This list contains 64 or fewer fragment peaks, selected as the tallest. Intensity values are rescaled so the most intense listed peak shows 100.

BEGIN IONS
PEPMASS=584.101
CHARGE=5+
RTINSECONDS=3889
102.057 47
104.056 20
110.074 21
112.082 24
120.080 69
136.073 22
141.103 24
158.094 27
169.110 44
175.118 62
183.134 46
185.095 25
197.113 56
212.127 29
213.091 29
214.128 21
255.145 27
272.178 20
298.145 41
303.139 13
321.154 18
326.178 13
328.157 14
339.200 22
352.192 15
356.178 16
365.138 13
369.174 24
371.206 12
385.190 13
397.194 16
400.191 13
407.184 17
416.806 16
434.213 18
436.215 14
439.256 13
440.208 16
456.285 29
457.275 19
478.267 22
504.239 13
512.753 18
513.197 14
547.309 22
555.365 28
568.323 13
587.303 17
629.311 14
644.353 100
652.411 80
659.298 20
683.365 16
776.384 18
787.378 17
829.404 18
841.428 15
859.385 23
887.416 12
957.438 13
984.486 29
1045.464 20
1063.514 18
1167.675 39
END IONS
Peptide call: GRPKETAEDYRYFNDPDLPPVIAPR (prob. 0.90)
Chemical formula: C131H198N36O40; Monoisotopic mass: 2915.4566 Da; Matched intensity: 25%; Taxon: Corynebacterium glutamicum; Observed mass: 2915.469 Da; Stretches of unproven order: G1-R2, P3-E5, T6-D9, Y10-P19, I22-P24
Assignments: 652.411 [y6], 120.080 [imm. F], 175.118 [y1], 984.486 [b9], 456.285 [y4], 555.365 [y5], 255.145 [y2-NH3], 158.094 [y1-NH3], 214.128 [b2], 326.178 [y3-NH3], 568.323 [b5]

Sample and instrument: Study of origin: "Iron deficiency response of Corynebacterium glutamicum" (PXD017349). Derived from Corynebacterium glutamicum ATCC 13032. Sample details: strain: ATCC 13032; genotype: wild type; material: cells; medium: glucose minimal medium; time: late exponential phase; treatment: regular iron; dose: 36 µM iron. Proteolytic enzyme: trypsin. MS used: TripleTOF 6600.